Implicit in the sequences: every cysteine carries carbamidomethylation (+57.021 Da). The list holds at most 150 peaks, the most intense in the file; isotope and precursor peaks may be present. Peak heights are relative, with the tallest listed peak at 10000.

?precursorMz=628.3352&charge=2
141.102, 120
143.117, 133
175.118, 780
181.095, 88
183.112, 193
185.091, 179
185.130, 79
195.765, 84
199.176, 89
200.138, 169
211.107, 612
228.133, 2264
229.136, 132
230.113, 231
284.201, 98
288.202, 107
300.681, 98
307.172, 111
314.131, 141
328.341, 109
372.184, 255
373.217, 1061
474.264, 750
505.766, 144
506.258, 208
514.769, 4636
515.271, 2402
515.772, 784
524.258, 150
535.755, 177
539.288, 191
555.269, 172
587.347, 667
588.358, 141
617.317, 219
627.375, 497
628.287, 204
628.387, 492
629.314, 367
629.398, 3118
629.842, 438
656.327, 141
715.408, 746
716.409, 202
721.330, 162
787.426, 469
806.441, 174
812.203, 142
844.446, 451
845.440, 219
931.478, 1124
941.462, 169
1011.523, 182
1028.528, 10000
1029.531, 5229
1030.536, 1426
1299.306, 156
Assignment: (+42.01)-GKPSEQLTPTR, 99%
Mods: acetylation on the N-terminus; Molecular formula: C53H90N16O19; Intensity explained: 78%; From protein: Genetic suppressor element 1 (GSE1, Q14687); Neutral mass: 1254.656 Da; Residues the ladder does not order: G1-K2, P9-T10
What each peak is: {"175.118": "y1", "185.091": "int. PS", "200.138": "a2", "211.107": "b2-NH3", "228.133": "b2", "229.136": "b2 isotope", "307.172": "b3-H2O", "314.131": "int. PSE", "373.217": "y3", "474.264": "y4", "505.766": "y9-H2O++", "506.258": "y9-NH3++", "514.769": "y9++", "515.271": "y9++ isotope", "515.772": "y9++ 2nd isotope", "587.347": "y5", "715.408": "y6", "716.409": "y6 isotope", "844.446": "y7", "931.478": "y8", "1028.528": "y9", "1029.531": "y9 isotope", "1030.536": "y9 2nd isotope"}

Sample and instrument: The analysed material came from Homo sapiens. Sample conditions: run type: fraction series; strain: Jurkat; material: cell lysate; extract: ubiquitinated peptides (COFRADIC enrichment); method: Q Exactive. Digested with trypsin. The technique used to fragment the peptides was HCD.